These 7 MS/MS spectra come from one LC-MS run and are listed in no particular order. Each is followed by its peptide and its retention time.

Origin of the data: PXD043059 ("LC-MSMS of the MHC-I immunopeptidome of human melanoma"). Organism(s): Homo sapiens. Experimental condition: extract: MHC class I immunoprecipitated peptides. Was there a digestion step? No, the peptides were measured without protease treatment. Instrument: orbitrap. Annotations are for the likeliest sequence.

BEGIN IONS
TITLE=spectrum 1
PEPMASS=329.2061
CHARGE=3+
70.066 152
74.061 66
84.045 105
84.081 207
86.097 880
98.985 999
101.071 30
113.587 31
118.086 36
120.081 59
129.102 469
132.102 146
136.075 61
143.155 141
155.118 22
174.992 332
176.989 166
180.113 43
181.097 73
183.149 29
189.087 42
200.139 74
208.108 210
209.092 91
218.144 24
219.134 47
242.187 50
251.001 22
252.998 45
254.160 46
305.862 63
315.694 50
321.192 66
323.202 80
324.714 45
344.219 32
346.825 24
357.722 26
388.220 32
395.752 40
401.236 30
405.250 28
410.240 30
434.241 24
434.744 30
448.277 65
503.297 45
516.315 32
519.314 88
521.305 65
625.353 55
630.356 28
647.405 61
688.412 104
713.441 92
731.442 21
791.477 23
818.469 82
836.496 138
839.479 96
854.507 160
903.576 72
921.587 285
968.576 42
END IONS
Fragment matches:
| m/z | ion |
|---|---|
| 70.066 | imm P |
| 74.061 | imm T |
| 84.045 | imm Q-NH3 |
| 84.081 | imm K-NH3 |
| 86.097 | imm L/I |
| 101.071 | a1 |
| 132.102 | y1 |
| 208.108 | b2-H2O |
| 209.092 | b2-NH3 |
| 219.134 | y2 |
| 315.694 | y6-NH3++ |
| 321.192 | b3-H2O |
| 323.202 | prec-H2O+++ |
| 324.714 | b6-H2O++ |
| 388.220 | internal AKTS |
| 448.277 | y4 |
| 519.314 | y5 |
| 521.305 | b5-NH3 |
| 647.405 | y6 |
| 836.496 | b8-H2O |
| 854.507 | b8 |
Leading candidate: QPLKAKTSL, 0.99
RT (min): 36.7

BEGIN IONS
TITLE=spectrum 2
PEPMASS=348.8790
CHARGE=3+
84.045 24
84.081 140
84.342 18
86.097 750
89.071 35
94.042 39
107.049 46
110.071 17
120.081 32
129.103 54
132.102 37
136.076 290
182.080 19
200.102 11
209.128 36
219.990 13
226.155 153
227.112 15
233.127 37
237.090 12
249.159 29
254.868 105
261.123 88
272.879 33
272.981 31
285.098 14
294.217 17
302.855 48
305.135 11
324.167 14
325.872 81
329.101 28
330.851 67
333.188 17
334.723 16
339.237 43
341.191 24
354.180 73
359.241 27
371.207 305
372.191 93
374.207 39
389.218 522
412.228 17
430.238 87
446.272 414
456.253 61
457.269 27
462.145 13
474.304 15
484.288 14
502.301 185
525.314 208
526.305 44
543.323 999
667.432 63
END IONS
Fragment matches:
| m/z | ion |
|---|---|
| 84.081 | imm K-NH3 |
| 86.097 | imm L/I |
| 132.102 | y1 |
| 136.076 | imm Y |
| 209.128 | b2-NH3 |
| 226.155 | b2 |
| 233.127 | internal PY-CO |
| 261.123 | internal PY |
| 341.191 | internal PSR |
| 359.241 | y3 |
| 371.207 | b3-H2O |
| 372.191 | b3-NH3 |
| 374.207 | internal PYL |
| 389.218 | b3 |
| 412.228 | internal PSRA |
| 446.272 | y4 |
| 457.269 | b8++ |
| 474.304 | a4 |
| 484.288 | b4-H2O |
| 502.301 | b4 |
| 525.314 | y5-H2O |
| 543.323 | y5 |
Leading candidate: KPYLPSRAL, 0.99
RT (min): 53.0

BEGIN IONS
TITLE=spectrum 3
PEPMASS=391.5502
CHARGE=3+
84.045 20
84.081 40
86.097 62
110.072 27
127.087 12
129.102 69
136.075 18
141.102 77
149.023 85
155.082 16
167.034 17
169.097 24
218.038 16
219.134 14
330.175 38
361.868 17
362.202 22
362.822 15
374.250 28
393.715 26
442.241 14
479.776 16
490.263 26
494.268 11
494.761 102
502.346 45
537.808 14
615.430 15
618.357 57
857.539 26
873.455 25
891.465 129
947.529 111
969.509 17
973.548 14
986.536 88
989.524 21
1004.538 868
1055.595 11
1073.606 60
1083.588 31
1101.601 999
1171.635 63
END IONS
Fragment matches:
| m/z | ion |
|---|---|
| 84.081 | imm K-NH3 |
| 86.097 | imm L/I |
| 127.087 | internal PG-CO |
| 141.102 | a2 |
| 155.082 | internal PG |
| 169.097 | b2 |
| 219.134 | y2 |
| 330.175 | internal GGSK |
| 490.263 | y4 |
| 494.268 | y10-NH3++ |
| 618.357 | y5 |
| 947.529 | y9 |
| 986.536 | y10-H2O |
| 1004.538 | y10 |
| 1083.588 | y11-H2O |
| 1101.601 | y11 |
Leading candidate: APGGGSKKRDSL, 0.99
Likely co-fragmented peptide: PTDNQIKARK [z=3] - y3 374.250, y4 502.346, y5 615.430, y9 1073.606
RT (min): 16.4

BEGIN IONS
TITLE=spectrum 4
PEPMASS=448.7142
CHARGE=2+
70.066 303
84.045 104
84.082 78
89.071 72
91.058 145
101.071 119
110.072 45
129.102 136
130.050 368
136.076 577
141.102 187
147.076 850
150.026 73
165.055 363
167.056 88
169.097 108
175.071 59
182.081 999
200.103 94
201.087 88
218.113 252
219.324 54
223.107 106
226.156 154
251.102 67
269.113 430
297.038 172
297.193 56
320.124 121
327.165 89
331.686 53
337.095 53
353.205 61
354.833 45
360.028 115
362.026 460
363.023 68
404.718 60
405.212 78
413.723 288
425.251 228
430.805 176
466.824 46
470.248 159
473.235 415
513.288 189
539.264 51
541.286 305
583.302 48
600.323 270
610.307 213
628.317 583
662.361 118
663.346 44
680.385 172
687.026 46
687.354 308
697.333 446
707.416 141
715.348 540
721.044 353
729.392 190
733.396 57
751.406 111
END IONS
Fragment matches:
| m/z | ion |
|---|---|
| 84.045 | imm Q-NH3 |
| 101.071 | imm Q |
| 136.076 | imm Y |
| 182.081 | y1 |
| 200.103 | b2 |
| 251.102 | y2-H2O |
| 269.113 | y2 |
| 470.248 | b4 |
| 513.288 | a5 |
| 541.286 | b5 |
| 600.323 | a6 |
| 610.307 | b6-H2O |
| 628.317 | b6 |
| 687.354 | a7 |
| 697.333 | y6 |
| 715.348 | b7 |
Leading candidate: AQRNASSY, 0.99
RT (min): 17.7

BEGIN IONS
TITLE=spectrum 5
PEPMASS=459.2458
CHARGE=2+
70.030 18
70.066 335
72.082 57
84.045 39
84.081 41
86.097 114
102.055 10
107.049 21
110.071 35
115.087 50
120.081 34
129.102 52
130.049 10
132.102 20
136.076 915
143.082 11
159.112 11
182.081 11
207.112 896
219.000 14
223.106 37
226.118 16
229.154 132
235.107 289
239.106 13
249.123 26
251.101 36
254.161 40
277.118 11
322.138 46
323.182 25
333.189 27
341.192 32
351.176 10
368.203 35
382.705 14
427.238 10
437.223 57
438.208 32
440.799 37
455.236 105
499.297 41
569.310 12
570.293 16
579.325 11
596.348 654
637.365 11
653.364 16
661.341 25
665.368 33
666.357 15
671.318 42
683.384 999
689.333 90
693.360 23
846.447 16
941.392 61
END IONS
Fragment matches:
| m/z | ion |
|---|---|
| 70.066 | imm P |
| 86.097 | imm L/I |
| 132.102 | y1 |
| 136.076 | imm Y |
| 207.112 | a2 |
| 223.106 | internal YS-CO |
| 229.154 | y2 |
| 235.107 | b2 |
| 251.101 | internal YS |
| 254.161 | internal PR |
| 322.138 | b3 |
| 323.182 | internal SPR-H2O |
| 333.189 | y6-H2O++ |
| 341.192 | internal SPR |
| 368.203 | internal PRN |
| 455.236 | internal SPRN |
| 499.297 | y4 |
| 579.325 | y5-NH3 |
| 596.348 | y5 |
| 661.341 | a6 |
| 665.368 | y6-H2O |
| 666.357 | y6-NH3 |
| 671.318 | b6-H2O |
| 683.384 | y6 |
| 689.333 | b6 |
| 846.447 | y7 |
Leading candidate: AYSPRNPL, 0.99
RT (min): 52.1

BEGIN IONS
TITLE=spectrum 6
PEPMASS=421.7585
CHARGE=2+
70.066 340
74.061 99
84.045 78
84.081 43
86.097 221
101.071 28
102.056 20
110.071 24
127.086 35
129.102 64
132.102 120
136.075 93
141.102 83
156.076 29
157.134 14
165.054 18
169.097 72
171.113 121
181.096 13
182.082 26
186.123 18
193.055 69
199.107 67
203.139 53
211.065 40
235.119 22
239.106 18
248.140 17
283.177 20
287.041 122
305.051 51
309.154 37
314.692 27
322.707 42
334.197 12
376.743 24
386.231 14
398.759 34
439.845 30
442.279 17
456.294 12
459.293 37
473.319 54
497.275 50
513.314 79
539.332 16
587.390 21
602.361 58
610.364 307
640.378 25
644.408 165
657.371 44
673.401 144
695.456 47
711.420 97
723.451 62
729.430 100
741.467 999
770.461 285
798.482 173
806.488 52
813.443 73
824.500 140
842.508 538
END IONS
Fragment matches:
| m/z | ion |
|---|---|
| 70.066 | imm P |
| 74.061 | a1 |
| 84.081 | imm K-NH3 |
| 86.097 | imm L/I |
| 132.102 | y1 |
| 171.113 | a2 |
| 181.096 | b2-H2O |
| 186.123 | internal GK |
| 199.107 | b2 |
| 203.139 | y2 |
| 283.177 | internal PGK |
| 322.707 | y7++ |
| 459.293 | y5 |
| 539.332 | internal PGKKGA |
| 587.390 | y6 |
| 640.378 | b7 |
| 644.408 | y7 |
| 711.420 | b8 |
| 741.467 | y8 |
| 842.508 | prec |
Leading candidate: TPGKKGAAI, 0.99
RT (min): 20.7

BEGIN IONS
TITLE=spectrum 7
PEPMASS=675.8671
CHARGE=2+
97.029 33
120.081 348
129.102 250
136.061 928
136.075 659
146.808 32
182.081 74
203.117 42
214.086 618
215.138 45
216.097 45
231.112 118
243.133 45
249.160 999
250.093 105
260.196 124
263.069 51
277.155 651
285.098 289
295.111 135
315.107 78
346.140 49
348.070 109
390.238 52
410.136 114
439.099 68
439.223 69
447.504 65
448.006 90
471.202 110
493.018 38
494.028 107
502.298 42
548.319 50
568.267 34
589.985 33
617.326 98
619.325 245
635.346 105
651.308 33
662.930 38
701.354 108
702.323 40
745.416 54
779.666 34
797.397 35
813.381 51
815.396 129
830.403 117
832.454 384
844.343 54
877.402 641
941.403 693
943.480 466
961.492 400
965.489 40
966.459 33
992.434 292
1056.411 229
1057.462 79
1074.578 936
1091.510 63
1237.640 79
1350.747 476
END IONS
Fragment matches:
| m/z | ion |
|---|---|
| 136.075 | imm Y |
| 215.138 | internal LE-CO |
| 243.133 | internal LE |
| 249.160 | a2 |
| 260.196 | y2 |
| 277.155 | b2 |
| 390.238 | b3 |
| 502.298 | y4 |
| 617.326 | y5 |
| 619.325 | y10++ |
| 745.416 | y6 |
| 832.454 | y7 |
| 943.480 | y8-H2O |
| 961.492 | y8 |
| 1074.578 | y9 |
| 1237.640 | y10 |
Leading candidate: IYLESKDNQKL, 0.99
RT (min): 50.0